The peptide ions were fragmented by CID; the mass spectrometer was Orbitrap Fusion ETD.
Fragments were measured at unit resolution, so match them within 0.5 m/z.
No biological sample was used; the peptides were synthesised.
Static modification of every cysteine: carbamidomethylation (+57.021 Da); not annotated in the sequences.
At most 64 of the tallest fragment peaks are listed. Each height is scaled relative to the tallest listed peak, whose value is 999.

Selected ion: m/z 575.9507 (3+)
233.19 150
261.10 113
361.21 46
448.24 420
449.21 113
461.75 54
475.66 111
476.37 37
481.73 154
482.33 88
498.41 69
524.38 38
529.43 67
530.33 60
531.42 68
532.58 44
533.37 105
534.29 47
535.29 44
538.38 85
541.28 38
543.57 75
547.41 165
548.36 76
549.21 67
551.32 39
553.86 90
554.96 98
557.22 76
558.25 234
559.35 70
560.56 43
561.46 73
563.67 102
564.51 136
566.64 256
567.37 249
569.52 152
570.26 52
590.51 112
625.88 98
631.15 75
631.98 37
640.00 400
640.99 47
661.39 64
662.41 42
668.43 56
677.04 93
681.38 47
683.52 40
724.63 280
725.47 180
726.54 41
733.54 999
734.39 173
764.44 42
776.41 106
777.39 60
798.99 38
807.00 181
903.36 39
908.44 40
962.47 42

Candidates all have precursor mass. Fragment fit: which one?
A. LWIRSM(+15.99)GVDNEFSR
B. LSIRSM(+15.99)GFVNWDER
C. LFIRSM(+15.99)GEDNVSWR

Candidate C.

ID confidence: 99%
Identified fragments: 733.54 = y12++, 448.24 = y3, 640.00 = b11++, 807.00 = y13++, 547.41 = y4, 481.73 = y8++, 233.19 = a2, 261.10 = b2, 449.21 = y3 isotope, 590.51 = b10++, 475.66 = b8++, 776.41 = y6, 533.37 = b9++, 677.04 = y11++, 538.38 = y13+++, 548.36 = y4 isotope, 661.39 = y5, 777.39 = y6 isotope, 361.21 = y2, 962.47 = y8, 764.44 = b6, 683.52 = b12++